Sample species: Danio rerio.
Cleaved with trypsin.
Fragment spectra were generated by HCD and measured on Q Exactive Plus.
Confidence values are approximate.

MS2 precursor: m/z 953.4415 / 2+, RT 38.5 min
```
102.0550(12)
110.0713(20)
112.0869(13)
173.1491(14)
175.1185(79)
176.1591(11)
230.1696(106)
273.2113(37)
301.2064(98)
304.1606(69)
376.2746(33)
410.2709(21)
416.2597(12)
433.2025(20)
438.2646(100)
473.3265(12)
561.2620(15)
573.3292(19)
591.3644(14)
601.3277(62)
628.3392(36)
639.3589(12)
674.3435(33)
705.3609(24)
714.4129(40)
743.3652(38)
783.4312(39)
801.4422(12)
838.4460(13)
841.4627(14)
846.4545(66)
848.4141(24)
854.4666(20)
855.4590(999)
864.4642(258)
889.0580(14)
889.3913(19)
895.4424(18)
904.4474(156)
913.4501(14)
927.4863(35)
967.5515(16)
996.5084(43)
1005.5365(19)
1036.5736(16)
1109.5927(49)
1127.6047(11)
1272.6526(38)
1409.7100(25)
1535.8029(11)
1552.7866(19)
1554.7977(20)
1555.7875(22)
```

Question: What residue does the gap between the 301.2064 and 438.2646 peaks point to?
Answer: The interval measures 137.0582 and matches histidine (H), residue mass 137.0589.

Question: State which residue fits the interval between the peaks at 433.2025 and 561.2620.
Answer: Observed 128.0595, residue mass 128.0586, matched to glutamine (Q).

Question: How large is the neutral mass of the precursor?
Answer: Computed: 1904.868 Da. Method: (m/z − 1.00728) × 2.

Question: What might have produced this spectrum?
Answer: [+229.1629]-AHYLS[+79.9663]AIS[+79.9663]LQEER
Conf.: 99%

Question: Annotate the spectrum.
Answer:
m/z 102.0550: imm(E)
m/z 110.0713: imm(H)
m/z 112.0869: imm(R-NH3)
m/z 175.1185: y1
m/z 230.1696: cleaved tag
m/z 273.2113: a1
m/z 301.2064: b1
m/z 304.1606: y2
m/z 410.2709: a2
m/z 433.2025: y3
m/z 438.2646: b2
m/z 561.2620: y4
m/z 573.3292: a3
m/z 601.3277: b3
m/z 674.3435: y5
m/z 714.4129: b4
m/z 743.3652: y6-H3PO4
m/z 783.4312: b5-H3PO4
m/z 854.4666: b6-H3PO4
m/z 904.4474: parent-H3PO4++
m/z 927.4863: y8-H3PO4
m/z 967.5515: b7-H3PO4

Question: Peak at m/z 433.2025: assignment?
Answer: m/z 433.2025 is y3: the last 3 residues (EER), charge 1+.

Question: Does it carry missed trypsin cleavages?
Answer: There are none.